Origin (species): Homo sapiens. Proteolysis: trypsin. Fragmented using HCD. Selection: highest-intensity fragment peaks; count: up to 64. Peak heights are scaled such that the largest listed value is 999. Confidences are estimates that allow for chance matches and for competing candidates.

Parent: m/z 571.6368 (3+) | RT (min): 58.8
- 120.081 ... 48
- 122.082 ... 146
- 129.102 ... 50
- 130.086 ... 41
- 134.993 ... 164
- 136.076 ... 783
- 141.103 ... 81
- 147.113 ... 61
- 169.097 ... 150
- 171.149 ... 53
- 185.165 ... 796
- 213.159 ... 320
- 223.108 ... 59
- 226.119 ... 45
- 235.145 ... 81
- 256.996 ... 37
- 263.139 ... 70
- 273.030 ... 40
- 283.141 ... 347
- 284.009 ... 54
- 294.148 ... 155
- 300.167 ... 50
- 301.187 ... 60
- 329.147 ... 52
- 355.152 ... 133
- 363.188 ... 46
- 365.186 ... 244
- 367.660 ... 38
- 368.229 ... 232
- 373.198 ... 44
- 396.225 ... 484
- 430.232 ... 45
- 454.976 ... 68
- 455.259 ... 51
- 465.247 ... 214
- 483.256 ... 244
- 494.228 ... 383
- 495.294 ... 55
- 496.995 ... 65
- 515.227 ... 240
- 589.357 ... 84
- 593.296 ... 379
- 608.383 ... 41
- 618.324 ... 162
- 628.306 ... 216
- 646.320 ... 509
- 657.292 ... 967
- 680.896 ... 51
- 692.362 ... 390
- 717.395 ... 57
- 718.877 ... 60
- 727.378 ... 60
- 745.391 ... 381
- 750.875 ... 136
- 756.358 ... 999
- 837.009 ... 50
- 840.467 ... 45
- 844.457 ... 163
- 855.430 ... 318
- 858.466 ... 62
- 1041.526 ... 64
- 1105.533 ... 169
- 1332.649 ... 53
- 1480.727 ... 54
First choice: VLPAGGISYVVYEAM[+15.9949]K [secure, 99%]
Mass error: +1.8 ppm; Bonds covered: 11 of 15; Measured neutral mass: 1711.889 Da; Residues whose order the peaks leave open: V1-L2, P3-A4, S8-Y9
Ions assigned:
| m/z | ion |
|---|---|
| 129.102 | y1-H2O |
| 130.086 | y1-NH3 |
| 136.076 | Y immonium |
| 141.103 | int. PA-CO |
| 147.113 | y1 |
| 169.097 | int. PA |
| 185.165 | a2 |
| 213.159 | b2 |
| 226.119 | int. PAG |
| 235.145 | int. YV-CO |
| 263.139 | int. YV |
| 283.141 | int. PAGG |
| 294.148 | y2 |
| 301.187 | y3-CH4SO |
| 329.147 | y5^2+ |
| 365.186 | y3 |
| 396.225 | int. PAGGI |
| 430.232 | y4-CH4SO |
| 483.256 | int. PAGGIS |
| 494.228 | y4 |
| 495.294 | b6 |
| 593.296 | y5-CH4SO |
| 608.383 | b7 |
| 657.292 | y5 |
| 692.362 | y6-CH4SO |
| 718.877 | y14-CH4SO^2+ |
| 750.875 | y14^2+ |
| 756.358 | y6 |
| 840.467 | b9-H2O |
| 855.430 | y7 |
| 858.466 | b9 |
| 1041.526 | y9-CH4SO |
| 1105.533 | y9 |
| 1332.649 | y12 |